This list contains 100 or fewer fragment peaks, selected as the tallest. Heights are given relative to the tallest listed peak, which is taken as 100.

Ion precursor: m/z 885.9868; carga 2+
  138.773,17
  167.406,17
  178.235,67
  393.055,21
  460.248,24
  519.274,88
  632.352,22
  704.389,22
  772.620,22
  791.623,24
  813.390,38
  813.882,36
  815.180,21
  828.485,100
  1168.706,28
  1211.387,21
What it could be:
- FETPQLNIPVLPTSSK (probable)
Mods: none
Elemental formula: C81H131N19O25
Theoretical neutral mass: 1769.9564 Da
Order taken from the database: F1-Q5, L6-I8, P9-V10, P12-K16
Assignments: 519.274 -> y5, 632.352 -> y6, 828.485 -> y8, 1168.706 -> y11, 813.390 -> b7-NH3

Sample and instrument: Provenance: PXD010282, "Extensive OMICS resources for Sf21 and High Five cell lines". Species listed for the study: Spodoptera frugiperda and Trichoplusia ni. Recorded for this sample: strain: High Five; material: cells; extract: tryptic peptides, high pH reversed-phase prefractionated; method: MaxQuant Andromeda peak list, HCD FTMS. Enzyme: trypsin. Fragment peaks have been charge-reduced to 1+ wherever their charge could be determined.